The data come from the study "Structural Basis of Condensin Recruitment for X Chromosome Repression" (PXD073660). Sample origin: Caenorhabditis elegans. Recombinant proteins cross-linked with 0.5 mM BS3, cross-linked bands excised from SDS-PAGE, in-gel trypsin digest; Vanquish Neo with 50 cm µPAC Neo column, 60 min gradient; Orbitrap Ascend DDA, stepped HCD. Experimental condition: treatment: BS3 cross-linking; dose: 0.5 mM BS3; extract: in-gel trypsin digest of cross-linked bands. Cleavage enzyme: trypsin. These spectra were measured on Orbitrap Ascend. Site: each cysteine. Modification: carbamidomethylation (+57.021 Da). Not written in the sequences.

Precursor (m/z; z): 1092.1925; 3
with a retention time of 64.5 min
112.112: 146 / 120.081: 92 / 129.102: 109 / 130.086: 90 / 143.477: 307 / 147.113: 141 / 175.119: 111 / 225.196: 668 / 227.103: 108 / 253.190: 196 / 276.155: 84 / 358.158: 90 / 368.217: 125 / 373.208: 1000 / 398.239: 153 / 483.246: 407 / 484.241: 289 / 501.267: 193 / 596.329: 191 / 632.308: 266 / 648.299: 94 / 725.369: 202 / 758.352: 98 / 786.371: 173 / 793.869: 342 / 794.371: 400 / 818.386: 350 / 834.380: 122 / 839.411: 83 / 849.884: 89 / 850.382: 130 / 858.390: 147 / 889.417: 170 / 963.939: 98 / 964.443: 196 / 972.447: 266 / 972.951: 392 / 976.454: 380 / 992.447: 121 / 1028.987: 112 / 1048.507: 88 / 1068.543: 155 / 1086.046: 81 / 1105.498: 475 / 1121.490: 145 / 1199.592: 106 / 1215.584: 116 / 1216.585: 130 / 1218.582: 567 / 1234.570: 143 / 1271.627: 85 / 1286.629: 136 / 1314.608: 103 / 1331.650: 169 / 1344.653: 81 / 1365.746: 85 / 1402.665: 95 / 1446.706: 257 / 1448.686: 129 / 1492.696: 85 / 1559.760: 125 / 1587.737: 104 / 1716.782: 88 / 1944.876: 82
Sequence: [Delta:H(2)C(2)]-IIDDLENKTM[Oxidation]ADNAELDIIESAWMQPEK 85%; else another sequence or form 15%
PTMs: an acetaldehyde adduct on the N-terminus and oxidation on M10
Calculated monoisotopic mass: 3273.5421 Da
Precursor mass error: +4.1 ppm
Matched intensity: 78%
Backbone bonds with an ion: 24 of 27
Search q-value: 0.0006
Protein match: Chromosome condensation protein dpy-27 (dpy-27, P48996)
Position in protein: 1037-1064
Stretches of unproven order: I1-I2, K8-T9, D12-N13
Identified fragments:
| m/z | ion |
|---|---|
| 147.113 | y1 +K |
| 276.155 | y2 +E |
| 373.208 | y3 +P |
| 501.267 | y4 +Q |
| 632.308 | y5 +M |
| 818.386 | y6 +W |
| 889.417 | y7 +A |
| 976.454 | y8 +S |
| 1105.498 | y9 +E |
| 1218.582 | y10 +I |
| 1331.650 | y11 +I |
| 1446.706 | y12 +D |
| 1559.760 | y13 +L |
| 253.190 | b2 +[Delta:H(2)C(2)]-II |
| 368.217 | b3 +D |
| 483.246 | b4 +D |
| 596.329 | b5 +L |
| 725.369 | b6 +E |
| 839.411 | b7 +N |
| 1068.543 | b9 +KT |
| 1215.584 | b10 +M[Oxidation] |
| 1286.629 | b11 +A |
| 758.352 | b13++ +DN |
| 793.869 | b14++ +A |
| 858.390 | b15++ +E |
| 972.447 | b17++ +LD |
| 1028.987 | b18++ +I |
| 129.102 | y1-H2O |
| 130.086 | y1-NH3 |
| 484.241 | y4-NH3 |
| 849.884 | b15-NH3++ |
| 963.939 | b17-NH3++ |
| 112.112 | a1 |
| 225.196 | a2 |
| 227.103 | PE internal |
| 358.158 | DLE internal |
| 794.371 | b14++ 13C |
| 850.382 | b15-NH3++ 13C |
| 964.443 | b17-NH3++ 13C |
| 972.951 | b17++ 13C |
| 1216.585 | b10 13C |